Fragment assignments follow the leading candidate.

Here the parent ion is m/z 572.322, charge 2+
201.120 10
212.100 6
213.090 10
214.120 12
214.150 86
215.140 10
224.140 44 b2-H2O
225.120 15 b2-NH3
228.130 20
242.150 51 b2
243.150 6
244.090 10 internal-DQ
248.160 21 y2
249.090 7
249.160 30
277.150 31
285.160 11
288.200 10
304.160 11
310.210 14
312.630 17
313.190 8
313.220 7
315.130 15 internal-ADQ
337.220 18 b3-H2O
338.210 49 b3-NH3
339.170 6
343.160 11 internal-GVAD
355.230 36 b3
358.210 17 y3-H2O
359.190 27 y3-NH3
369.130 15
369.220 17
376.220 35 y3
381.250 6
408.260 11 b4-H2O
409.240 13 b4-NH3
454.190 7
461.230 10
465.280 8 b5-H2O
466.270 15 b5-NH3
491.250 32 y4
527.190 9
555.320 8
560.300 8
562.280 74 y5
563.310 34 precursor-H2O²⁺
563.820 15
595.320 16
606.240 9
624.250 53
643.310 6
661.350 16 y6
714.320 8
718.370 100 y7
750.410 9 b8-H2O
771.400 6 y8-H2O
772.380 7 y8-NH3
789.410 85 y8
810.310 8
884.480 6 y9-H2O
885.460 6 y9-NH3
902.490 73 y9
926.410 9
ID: QLLAGVADQTK (confidence 99%)
Elemental formula: C49H86N14O17
Bond coverage: 8 of 10
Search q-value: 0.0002
Neutral mass: 1142.629 Da
Specificity: one end was not made by the enzyme
Residues the ladder does not order: Q1-L2, T10-K11

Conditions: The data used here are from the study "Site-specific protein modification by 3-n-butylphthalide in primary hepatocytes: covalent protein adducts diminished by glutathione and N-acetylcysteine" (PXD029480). The sample was taken from Rattus norvegicus. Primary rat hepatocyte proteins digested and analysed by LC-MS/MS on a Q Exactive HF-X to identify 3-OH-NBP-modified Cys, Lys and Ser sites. Proteolytic enzyme: trypsin. Instrument for these spectra: Q Exactive HF-X.